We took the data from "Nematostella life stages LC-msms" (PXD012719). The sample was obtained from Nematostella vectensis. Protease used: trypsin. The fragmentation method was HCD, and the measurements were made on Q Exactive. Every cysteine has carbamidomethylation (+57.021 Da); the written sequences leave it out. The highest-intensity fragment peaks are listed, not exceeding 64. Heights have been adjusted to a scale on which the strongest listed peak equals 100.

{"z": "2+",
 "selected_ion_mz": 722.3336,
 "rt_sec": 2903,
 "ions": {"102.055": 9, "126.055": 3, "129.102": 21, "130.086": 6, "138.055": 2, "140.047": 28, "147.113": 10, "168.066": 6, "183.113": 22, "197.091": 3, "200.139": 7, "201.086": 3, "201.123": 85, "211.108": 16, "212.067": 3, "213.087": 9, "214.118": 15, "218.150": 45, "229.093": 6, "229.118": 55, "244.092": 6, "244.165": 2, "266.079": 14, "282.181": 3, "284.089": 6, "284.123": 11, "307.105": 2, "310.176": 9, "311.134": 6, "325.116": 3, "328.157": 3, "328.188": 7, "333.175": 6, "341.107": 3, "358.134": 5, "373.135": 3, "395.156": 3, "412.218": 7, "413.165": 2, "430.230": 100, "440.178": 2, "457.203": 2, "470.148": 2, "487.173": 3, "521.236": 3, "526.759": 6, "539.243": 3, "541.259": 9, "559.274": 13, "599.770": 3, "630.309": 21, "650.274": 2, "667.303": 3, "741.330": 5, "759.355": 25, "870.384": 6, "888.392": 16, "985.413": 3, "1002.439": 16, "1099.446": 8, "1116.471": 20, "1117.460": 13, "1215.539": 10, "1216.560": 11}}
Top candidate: EVVNNEEAEPDAK - 0.99
Modifications: none | Formula: C59H94N16O26 | Error: +0.1 ppm | Matched intensity: 80% | Bonds covered: 11 of 12 | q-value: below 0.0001 | Residues whose order the peaks leave open: E1-V2
Marked peaks: 147.113 y1, 218.150 y2, 333.175 y3, 430.230 y4, 559.274 y5, 630.309 y6, 759.355 y7, 888.392 y8, 1002.439 y9, 1116.471 y10, 1215.539 y11, 229.118 b2, 328.188 b3, 129.102 y1-H2O, 130.086 y1-NH3, 200.139 y2-H2O, 412.218 y4-H2O, 541.259 y5-H2O, 741.330 y7-H2O, 870.384 y8-H2O, 985.413 y9-NH3, 1099.446 y10-NH3, 599.770 y11-NH3 2+, 211.108 b2-H2O, 310.176 b3-H2O, 539.243 b5-NH3, 667.303 b6-H2O, 102.055 a1, 201.123 a2, 201.086 internal-EA, 213.087 internal-PD, 214.118 internal-VN, 229.093 internal-NN, 244.092 internal-NE, 284.123 internal-PDA, 358.134 internal-NNE, 373.135 internal-NEE, 413.165 internal-AEPD, 457.203 internal-VNNE